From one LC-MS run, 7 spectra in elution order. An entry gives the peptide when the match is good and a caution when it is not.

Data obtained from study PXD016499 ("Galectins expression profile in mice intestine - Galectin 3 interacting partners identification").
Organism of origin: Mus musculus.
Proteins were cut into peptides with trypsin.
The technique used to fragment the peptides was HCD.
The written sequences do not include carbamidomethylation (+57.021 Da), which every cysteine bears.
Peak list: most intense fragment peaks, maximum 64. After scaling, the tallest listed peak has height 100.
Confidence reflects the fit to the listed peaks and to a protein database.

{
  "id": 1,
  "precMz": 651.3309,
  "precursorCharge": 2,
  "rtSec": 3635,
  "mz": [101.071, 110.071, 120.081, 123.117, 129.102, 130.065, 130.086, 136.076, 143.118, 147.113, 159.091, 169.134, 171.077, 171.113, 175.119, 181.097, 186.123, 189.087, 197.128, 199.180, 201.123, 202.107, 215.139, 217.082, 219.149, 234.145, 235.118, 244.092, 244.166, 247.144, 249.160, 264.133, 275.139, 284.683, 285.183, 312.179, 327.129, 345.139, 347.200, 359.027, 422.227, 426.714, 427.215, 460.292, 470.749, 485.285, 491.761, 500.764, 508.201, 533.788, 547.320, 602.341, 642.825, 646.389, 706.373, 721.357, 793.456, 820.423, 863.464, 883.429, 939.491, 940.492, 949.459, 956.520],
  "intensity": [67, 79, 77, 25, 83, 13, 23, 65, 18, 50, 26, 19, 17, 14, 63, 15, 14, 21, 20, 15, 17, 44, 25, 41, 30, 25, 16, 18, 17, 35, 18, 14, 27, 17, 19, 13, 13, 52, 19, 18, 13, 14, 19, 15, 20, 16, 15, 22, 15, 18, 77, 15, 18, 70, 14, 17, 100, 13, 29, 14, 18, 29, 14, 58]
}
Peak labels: 101.07 -> Q immonium, 120.08 -> F immonium, 136.08 -> Y immonium, 175.12 -> y1+, 189.09 -> a2+, 217.08 -> b2+, 327.13 -> b3-H2O+, 345.14 -> b3+, 347.20 -> y3+, 460.29 -> y4+, 508.20 -> b4+, 533.79 -> y9-H2O++, 547.32 -> y5+, 646.39 -> y6+, 793.46 -> y7+, 939.49 -> y8-NH3+, 940.49 -> y8-NH3+ 13C, 956.52 -> y8+
Possible identities: {"TDQYFVSIATR as its M+1 isotope": 0.99}
Explained intensity: 44%; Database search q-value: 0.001

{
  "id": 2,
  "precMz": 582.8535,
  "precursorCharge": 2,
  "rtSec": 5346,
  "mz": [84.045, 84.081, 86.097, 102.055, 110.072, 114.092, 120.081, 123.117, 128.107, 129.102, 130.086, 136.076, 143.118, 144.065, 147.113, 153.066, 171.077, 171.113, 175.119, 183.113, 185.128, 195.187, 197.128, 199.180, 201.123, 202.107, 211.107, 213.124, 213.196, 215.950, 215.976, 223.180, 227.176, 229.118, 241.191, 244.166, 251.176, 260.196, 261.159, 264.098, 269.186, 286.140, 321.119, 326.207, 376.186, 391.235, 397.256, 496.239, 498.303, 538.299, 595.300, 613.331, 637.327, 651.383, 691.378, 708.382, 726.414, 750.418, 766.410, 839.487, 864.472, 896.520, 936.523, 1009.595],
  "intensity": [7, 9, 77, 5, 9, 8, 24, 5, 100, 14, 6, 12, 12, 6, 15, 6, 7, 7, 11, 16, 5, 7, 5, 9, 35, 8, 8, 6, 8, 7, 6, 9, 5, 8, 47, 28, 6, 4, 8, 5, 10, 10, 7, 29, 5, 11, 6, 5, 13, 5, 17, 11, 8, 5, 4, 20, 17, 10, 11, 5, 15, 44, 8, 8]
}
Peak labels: 84.08 -> K-NH3 immonium, 86.10 -> L/I immonium, 110.07 -> H immonium, 128.11 -> a1+, 129.10 -> y1-H2O+, 130.09 -> y1-NH3+, 143.12 -> LG-CO internal, 147.11 -> y1+, 171.11 -> LG internal, 199.18 -> LL-CO internal, 201.12 -> LD-CO internal, 227.18 -> LL internal, 229.12 -> LD internal, 241.19 -> a2+, 251.18 -> b2-H2O+, 260.20 -> y2+, 269.19 -> b2+, 326.21 -> b3+, 397.26 -> y3+, 498.30 -> y4+, 613.33 -> y5+, 726.41 -> y6+, 896.52 -> y8+, 1009.60 -> y9+
Possible identities: {"(+42.01)-ILGLLDTHLK": 0.85}
Explained intensity: 58%; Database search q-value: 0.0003

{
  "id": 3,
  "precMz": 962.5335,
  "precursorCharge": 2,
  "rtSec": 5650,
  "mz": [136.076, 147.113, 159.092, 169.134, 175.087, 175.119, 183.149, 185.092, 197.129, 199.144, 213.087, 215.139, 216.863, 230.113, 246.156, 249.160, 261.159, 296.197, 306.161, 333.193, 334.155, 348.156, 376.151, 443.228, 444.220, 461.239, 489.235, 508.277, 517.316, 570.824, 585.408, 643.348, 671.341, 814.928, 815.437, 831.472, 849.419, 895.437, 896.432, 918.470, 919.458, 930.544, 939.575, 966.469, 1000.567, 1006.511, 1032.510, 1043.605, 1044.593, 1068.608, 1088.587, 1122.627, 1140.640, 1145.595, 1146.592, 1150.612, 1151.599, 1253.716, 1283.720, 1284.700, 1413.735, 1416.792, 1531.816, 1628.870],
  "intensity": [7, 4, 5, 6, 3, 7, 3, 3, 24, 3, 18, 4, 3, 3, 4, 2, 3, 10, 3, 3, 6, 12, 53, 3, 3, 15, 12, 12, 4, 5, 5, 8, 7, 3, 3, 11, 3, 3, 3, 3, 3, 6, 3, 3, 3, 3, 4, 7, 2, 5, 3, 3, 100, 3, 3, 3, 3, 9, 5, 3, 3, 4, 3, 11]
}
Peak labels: 136.08 -> Y immonium, 169.13 -> a2+, 175.12 -> y1+, 185.09 -> PS internal, 197.13 -> b2+, 213.09 -> PD internal, 246.16 -> y2+, 296.20 -> b3+, 376.15 -> PDY internal, 461.24 -> YIPS internal, 489.24 -> PDYI internal, 508.28 -> b5+, 570.82 -> y10++, 585.41 -> y5+, 643.35 -> a6+, 671.34 -> b6+, 1122.63 -> y10-H2O+, 1140.64 -> y10+, 1253.72 -> y11+, 1416.79 -> y12+, 1531.82 -> y13+, 1628.87 -> y14+
Possible identities: {"(+26.02)-LGVPDYIPSQQDILLAR": 0.90}
Explained intensity: 67%; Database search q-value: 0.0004

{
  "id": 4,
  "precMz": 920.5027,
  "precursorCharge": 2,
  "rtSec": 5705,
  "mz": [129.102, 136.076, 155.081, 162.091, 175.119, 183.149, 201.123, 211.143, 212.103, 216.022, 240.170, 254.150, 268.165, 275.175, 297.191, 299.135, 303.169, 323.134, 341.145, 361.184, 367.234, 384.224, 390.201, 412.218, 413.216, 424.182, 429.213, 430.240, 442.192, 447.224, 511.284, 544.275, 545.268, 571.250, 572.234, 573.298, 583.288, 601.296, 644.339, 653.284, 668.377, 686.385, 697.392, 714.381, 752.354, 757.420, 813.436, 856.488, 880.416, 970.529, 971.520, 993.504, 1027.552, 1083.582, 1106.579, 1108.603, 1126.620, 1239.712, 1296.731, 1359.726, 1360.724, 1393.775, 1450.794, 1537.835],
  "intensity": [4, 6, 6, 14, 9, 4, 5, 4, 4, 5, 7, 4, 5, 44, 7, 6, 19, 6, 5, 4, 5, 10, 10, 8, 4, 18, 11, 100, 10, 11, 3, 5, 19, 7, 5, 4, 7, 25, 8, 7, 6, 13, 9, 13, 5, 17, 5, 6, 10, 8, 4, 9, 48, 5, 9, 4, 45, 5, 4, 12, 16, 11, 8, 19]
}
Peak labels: 136.08 -> Y immonium, 155.08 -> GP internal, 175.12 -> y1+, 212.10 -> GPG internal, 268.17 -> PGI internal, 275.18 -> a2+, 299.14 -> SGPG internal, 303.17 -> b2+, 367.23 -> PGIV internal, 384.22 -> IVGN internal, 390.20 -> b3+, 413.22 -> y4-NH3+, 429.21 -> b4-H2O+, 430.24 -> y4+, 447.22 -> b4+, 544.28 -> b5+, 545.27 -> y5+, 573.30 -> a6+, 583.29 -> b6-H2O+, 601.30 -> b6+, 644.34 -> y6+, 686.39 -> a7+, 697.39 -> y14++, 714.38 -> b7+, 757.42 -> y7+, 856.49 -> y8+, 970.53 -> y9+, 1027.55 -> y10+, 1083.58 -> b11+, 1108.60 -> y11-H2O+, 1126.62 -> y11+, 1239.71 -> y12+, 1296.73 -> y13+, 1393.78 -> y14+, 1450.79 -> y15+, 1537.84 -> y16+
Possible identities: {"(+26.02)-LYSGPGIVGNVLVDPSAR": 0.85}
Explained intensity: 72%; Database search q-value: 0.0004

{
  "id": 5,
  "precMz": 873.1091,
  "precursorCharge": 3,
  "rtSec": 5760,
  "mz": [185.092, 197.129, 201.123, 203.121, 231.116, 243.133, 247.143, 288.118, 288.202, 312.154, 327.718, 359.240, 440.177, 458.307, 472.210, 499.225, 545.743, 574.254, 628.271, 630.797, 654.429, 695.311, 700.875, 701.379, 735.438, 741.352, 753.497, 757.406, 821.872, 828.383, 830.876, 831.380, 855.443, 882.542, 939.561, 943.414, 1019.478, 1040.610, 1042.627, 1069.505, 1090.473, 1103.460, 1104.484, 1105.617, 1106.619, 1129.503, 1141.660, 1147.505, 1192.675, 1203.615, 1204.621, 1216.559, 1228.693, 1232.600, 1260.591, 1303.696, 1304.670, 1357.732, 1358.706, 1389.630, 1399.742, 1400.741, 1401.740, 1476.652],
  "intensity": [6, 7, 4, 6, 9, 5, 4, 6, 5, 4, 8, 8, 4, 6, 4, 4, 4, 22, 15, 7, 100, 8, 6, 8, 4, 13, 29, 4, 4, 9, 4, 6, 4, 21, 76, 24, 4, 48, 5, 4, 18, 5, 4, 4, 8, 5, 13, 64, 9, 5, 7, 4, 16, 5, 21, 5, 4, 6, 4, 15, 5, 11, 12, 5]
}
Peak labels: 197.13 -> VP internal, 201.12 -> LS internal, 243.13 -> EL internal, 247.14 -> a2+, 288.12 -> TGE internal, 288.20 -> y2+, 327.72 -> y6++, 359.24 -> y3+, 458.31 -> y4+, 472.21 -> b8++, 499.23 -> b4+, 545.74 -> b9++, 574.25 -> b10++, 628.27 -> b5+, 630.80 -> b11++, 654.43 -> y6+, 695.31 -> b12++, 741.35 -> b6+, 753.50 -> y7+, 828.38 -> b7+, 830.88 -> b15-H2O++, 831.38 -> b15-H2O++ 13C, 882.54 -> y8+, 939.56 -> y9+, 943.41 -> b8+, 1040.61 -> y10+, 1090.47 -> b9+, 1129.50 -> b10-H2O+, 1141.66 -> y11+, 1147.51 -> b10+, 1228.69 -> y12+, 1232.60 -> a11+, 1260.59 -> b11+, 1357.73 -> y13+, 1389.63 -> b12+, 1476.65 -> b13+
Possible identities: {"(+26.02)-TFSHELSDFGLESTTGEVPVVAIR": 0.70}

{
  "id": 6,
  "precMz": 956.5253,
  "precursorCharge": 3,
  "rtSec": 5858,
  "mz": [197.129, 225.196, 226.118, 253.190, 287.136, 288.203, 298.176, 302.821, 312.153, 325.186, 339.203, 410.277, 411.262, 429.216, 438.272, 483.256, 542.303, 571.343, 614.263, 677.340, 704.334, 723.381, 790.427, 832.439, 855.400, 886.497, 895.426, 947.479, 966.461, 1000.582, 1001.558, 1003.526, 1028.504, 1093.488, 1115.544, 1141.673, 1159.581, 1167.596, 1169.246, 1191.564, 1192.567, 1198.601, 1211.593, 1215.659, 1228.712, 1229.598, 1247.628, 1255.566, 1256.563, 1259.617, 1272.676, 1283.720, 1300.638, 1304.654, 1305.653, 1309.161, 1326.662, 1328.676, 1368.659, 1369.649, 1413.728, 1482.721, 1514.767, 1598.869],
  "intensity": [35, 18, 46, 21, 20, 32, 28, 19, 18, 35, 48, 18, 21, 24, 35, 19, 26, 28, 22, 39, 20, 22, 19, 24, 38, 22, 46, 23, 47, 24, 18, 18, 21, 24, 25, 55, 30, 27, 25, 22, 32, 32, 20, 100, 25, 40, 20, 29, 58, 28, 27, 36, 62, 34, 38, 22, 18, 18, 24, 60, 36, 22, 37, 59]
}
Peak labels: 197.13 -> b2+, 288.20 -> y2+, 298.18 -> LSP internal, 325.19 -> b3+, 339.20 -> PQL internal, 410.28 -> a4+, 438.27 -> b4+, 571.34 -> y10++, 1141.67 -> y10+, 1215.66 -> y21++, 1228.71 -> y11+, 1598.87 -> y14+
Possible identities: {"VPQLP(+15.99)GFSWIKPCLSPPNIVYIGLR": 0.25, "VPQLPGFSW(+15.99)IKPCLSPPNIVYIGLR": 0.10}
These differ only in where the modification sits.

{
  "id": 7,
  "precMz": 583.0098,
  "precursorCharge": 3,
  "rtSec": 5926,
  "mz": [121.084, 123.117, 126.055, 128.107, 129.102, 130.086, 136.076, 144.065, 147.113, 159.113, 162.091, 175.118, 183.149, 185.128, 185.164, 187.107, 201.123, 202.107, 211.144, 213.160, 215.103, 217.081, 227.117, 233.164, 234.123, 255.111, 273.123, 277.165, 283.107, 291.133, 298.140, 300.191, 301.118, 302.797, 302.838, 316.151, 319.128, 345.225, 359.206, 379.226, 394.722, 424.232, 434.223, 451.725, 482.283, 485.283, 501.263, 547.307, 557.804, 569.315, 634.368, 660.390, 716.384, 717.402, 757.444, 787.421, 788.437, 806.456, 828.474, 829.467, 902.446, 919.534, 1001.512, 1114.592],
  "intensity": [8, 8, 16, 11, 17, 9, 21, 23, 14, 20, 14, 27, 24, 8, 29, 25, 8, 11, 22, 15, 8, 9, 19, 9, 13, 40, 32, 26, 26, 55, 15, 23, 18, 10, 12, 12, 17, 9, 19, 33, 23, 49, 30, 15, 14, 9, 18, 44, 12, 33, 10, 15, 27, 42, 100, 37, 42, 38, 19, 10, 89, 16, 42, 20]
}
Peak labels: 129.10 -> y1-H2O+, 130.09 -> y1-NH3+, 147.11 -> y1+, 277.17 -> b2+, 359.21 -> b6-H2O++, 379.23 -> y7++, 394.72 -> b7-H2O++, 424.23 -> b3+, 434.22 -> y4+, 547.31 -> y5+, 634.37 -> b5+, 660.39 -> y6+, 717.40 -> b6-H2O+, 757.44 -> y7+, 788.44 -> b7-H2O+, 806.46 -> b7+, 828.47 -> y8+, 919.53 -> b8+
Possible identities: {"(+26.02)-IHFPITALAPIISAEK": 0.85}
Explained intensity: 37%; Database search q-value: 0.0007